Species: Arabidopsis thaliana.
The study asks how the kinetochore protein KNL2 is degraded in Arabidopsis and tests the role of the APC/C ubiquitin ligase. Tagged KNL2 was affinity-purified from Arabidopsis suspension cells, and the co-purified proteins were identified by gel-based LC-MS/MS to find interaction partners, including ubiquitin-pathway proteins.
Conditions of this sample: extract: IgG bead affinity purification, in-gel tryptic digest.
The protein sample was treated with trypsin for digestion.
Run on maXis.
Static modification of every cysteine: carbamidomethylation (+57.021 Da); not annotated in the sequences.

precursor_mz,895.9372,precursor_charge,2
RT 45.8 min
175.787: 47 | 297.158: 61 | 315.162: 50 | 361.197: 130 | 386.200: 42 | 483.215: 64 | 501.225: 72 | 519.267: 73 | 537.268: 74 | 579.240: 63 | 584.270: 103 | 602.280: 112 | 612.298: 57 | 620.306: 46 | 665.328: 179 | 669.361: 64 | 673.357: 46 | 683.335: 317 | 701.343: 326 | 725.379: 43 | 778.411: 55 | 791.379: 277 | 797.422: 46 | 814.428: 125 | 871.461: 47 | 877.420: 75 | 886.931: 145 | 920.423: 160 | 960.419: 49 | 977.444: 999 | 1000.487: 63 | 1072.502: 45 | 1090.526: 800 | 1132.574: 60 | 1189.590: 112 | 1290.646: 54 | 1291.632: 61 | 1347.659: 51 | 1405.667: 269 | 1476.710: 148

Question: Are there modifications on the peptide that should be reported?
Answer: No modification to report.

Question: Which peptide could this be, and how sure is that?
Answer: GASVADTVIGEGNTSAWR
Match confidence: very high
Next best: none in contention

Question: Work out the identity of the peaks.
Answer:
m/z 361.20: y2
m/z 519.27: y4
m/z 620.31: y5
m/z 791.38: y7
m/z 920.42: y8
m/z 977.44: y9
m/z 1090.53: y10
m/z 1189.59: y11
m/z 1290.65: y12
m/z 1405.67: y13
m/z 1476.71: y14
m/z 315.16: b4
m/z 386.20: b5
m/z 501.23: b6
m/z 602.28: b7
m/z 701.34: b8
m/z 814.43: b9
m/z 871.46: b10
m/z 1000.49: b11
m/z 960.42: y9-NH3
m/z 1072.50: y10-H2O
m/z 297.16: b4-H2O
m/z 483.22: b6-H2O
m/z 584.27: b7-H2O
m/z 683.34: b8-H2O
m/z 886.93: precursor-H2O++

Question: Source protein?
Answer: Protein transport protein SEC23 E (SEC23E, Q9LUG1), residues 432 to 449; the same sequence is also encoded elsewhere (other genes: 3).

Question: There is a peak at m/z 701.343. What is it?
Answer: Peak m/z 701.343 -> b8: the first 8 residues (GASVADTV), charge 1+.